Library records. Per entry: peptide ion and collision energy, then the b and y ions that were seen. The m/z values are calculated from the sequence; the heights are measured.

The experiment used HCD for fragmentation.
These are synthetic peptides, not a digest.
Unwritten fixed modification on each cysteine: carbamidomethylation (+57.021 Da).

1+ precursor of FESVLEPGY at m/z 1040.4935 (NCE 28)
182.081 (200) y1
239.103 (2300) y2
277.118 (2600) b2
336.155 (10000) y3
364.150 (2100) b3
463.219 (1300) b4
465.198 (1200) y4
576.303 (1500) b5
578.282 (200) y5
677.350 (1000) y6
705.345 (1500) b6
859.420 (100) b8

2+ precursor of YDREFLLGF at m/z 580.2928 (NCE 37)
166.086 (9600) y1
223.108 (6001) y2
336.192 (400) y3
435.199 (2200) b3
564.241 (3701) b4
711.310 (8599) b5
824.394 (10000) b6
937.478 (2600) b7
994.499 (1400) b8

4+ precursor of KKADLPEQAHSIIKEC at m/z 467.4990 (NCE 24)
129.102 (400) b2++
179.048 (900) y1
222.134 (800) b4++
257.197 (100) b2
278.676 (2000) b5++
308.091 (200) y2
327.203 (900) b6++
373.537 (200) b10+++
391.724 (500) b7++
402.547 (200) b11+++
436.186 (500) y3
437.884 (10000) y11+++
443.261 (1500) b4
443.726 (300) y7++
455.753 (100) b8++
475.578 (400) y12+++
479.245 (500) y8++
543.274 (1500) y9++
549.270 (900) y4
556.345 (2500) b5
559.801 (100) b10++
563.649 (100) b15+++
580.298 (300) y15+++
603.317 (100) b11++
607.795 (3201) y10++
656.322 (9302) y11++
662.354 (300) y5
712.864 (500) y12++
749.386 (600) y6
886.445 (200) y7

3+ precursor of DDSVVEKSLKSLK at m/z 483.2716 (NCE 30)
147.113 (900) y1
231.061 (3899) b2
260.197 (200) y2
318.093 (1400) b3
338.224 (200) y6++
347.229 (600) y3
402.271 (1100) y7++
417.162 (300) b4
466.792 (1400) y8++
475.324 (500) y4
516.327 (7798) y9++
565.861 (3501) y10++
588.408 (300) y5
609.377 (10000) y11++
651.351 (100) b12++
666.890 (1400) y12++
675.440 (1100) y6
803.535 (700) y7
932.578 (600) y8
1031.646 (300) y9

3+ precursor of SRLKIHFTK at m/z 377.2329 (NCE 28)
147.113 (3899) y1
243.163 (300) b4++
244.140 (1801) b2
248.160 (1801) y2
266.648 (5298) y4++
299.705 (1400) b5++
323.190 (1200) y5++
357.224 (1200) b3
368.235 (10000) b6++
387.237 (300) y6++
395.229 (4099) y3
441.769 (5000) b7++
443.779 (300) y7++
485.319 (7100) b4
492.293 (3799) b8++
532.288 (3000) y4
598.404 (1899) b5
645.372 (900) y5
735.462 (1100) b6

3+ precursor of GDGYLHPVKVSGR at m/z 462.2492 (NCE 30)
173.056 (2500) b2
175.119 (700) y1
209.624 (200) y4++
230.077 (500) b3
232.140 (300) y2
273.672 (600) y5++
319.172 (2000) y3
323.206 (200) y6++
371.732 (3799) y7++
393.140 (100) b4
418.241 (2500) y4
440.262 (3999) y8++
496.804 (2500) y9++
546.336 (1801) y5
578.335 (1300) y10++
606.846 (6001) y11++
645.404 (900) y6
664.359 (300) y12++
742.457 (10000) y7
879.516 (600) y8